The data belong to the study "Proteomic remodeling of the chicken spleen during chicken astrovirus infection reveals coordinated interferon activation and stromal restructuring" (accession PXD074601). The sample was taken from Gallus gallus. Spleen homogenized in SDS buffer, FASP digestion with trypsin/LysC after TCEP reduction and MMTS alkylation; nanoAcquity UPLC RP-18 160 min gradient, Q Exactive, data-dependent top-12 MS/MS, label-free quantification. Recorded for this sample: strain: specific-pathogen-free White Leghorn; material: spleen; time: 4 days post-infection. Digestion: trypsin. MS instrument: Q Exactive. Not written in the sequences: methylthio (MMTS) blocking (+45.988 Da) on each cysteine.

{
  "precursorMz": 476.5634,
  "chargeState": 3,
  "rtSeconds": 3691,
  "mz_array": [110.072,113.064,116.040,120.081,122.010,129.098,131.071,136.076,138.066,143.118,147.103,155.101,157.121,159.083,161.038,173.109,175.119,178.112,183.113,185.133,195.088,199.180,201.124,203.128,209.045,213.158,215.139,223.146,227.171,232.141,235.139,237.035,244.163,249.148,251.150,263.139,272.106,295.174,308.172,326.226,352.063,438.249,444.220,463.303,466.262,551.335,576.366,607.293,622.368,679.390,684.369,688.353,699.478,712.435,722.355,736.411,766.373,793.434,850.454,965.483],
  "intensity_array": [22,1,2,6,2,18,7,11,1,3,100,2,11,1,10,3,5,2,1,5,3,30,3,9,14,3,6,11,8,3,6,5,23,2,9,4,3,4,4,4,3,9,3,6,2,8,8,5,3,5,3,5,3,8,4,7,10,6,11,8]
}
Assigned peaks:
* 244.163 = y2
* 438.249 = y4
* 551.335 = y5
* 622.368 = y6
* 679.390 = y7
* 736.411 = y8
* 793.434 = y9
* 850.454 = y10
* 965.483 = y11
* 199.180 = a2
* 308.172 = internal LGH
* 352.063 = internal SCD
* 110.072 = imm. H
Interpretation: IISCDGGGGALGHPK [99%]
Modifications: only the fixed ones | Monoisotopic mass: 1426.6697 Da | Intensity explained: 29% | Source protein: NADH:ubiquinone oxidoreductase subunit S6 (NDUFS6, E1BQN0) | Observed mass: 1426.668 Da